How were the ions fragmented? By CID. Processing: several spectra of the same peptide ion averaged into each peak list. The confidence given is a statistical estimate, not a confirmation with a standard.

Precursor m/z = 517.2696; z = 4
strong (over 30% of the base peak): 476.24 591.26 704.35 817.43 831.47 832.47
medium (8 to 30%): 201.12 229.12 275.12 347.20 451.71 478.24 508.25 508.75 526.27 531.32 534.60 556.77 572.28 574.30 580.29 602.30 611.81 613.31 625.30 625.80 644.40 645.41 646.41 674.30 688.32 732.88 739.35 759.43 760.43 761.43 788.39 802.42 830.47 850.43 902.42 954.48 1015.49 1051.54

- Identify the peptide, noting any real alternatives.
  DLVHHHYIPHLIDEATR (near certain)

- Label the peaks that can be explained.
  a2 201.12 | b2 229.12 | int. HH 275.12 | y3 347.20 | b7²⁺ 451.71 | y4 476.24 | b8²⁺ 508.25 | b8²⁺ iso1 508.75 | y9²⁺ 526.27 | y13³⁺ 534.60 | b9²⁺ 556.77 | y10-NH3²⁺ 574.30 | y14³⁺ 580.29 | y5 591.26 | b5 602.30 | y15³⁺ 613.31 | b10²⁺ 625.30 | b10²⁺ iso1 625.80 | y6 704.35 | y12²⁺ 732.88 | b6 739.35 | y7 817.43 | b7 902.42 | y8 954.48 | b8 1015.49 | y9 1051.54

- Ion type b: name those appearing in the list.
  b2, b5, b6, b7, b8, b9 and b10.

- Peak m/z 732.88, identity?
  m/z: 732.88 | Ion: y12²⁺ | Description: the last 12 residues (HYIPHLIDEATR), charge 2+

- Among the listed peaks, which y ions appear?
  y3, y4, y5, y6, y7, y8, y9, y12, y13, y14 and y15.